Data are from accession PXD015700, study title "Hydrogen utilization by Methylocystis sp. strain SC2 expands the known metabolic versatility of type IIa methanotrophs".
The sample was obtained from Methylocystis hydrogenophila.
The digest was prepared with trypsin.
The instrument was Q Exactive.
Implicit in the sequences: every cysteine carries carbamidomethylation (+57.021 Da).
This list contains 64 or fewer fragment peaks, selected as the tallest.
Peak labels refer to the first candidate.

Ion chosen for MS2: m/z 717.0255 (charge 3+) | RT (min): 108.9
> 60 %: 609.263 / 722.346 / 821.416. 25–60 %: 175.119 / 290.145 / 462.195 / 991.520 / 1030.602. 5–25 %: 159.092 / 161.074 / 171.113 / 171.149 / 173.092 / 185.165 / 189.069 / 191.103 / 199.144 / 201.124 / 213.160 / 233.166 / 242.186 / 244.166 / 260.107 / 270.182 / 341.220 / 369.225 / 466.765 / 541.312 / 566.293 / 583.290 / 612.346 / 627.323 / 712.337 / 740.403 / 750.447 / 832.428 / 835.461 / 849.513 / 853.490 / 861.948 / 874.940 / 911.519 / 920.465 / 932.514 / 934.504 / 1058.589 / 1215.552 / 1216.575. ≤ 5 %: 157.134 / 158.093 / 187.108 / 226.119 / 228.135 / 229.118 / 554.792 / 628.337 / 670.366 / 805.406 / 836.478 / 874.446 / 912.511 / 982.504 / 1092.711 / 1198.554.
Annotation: 175.119 y1, 290.145 y2, 462.195 y4, 609.263 y5, 722.346 y6, 821.416 y7, 934.504 y8, 991.520 y9, 189.069 b2, 260.107 b3, 158.093 y1-NH3, 583.290 b6-NH3, 712.337 b7-NH3, 161.074 a2, 171.113 internal GI, 185.165 internal IV-CO, 213.160 internal IV, 228.135 internal LN, 270.182 internal VGI, 341.220 internal LNL
Match: GMALNLETDNVGIVIFGDDR [0.99]
Modified residues: none
Elemental formula: C92H149N25O32S
Explained intensity: 57%
From protein: ATP synthase subunit alpha (atpA, A0A3G8M7C4)
Neutral mass: 2148.055 Da
Residues the ladder does not order: G1-M2, L4-V11, G17-D18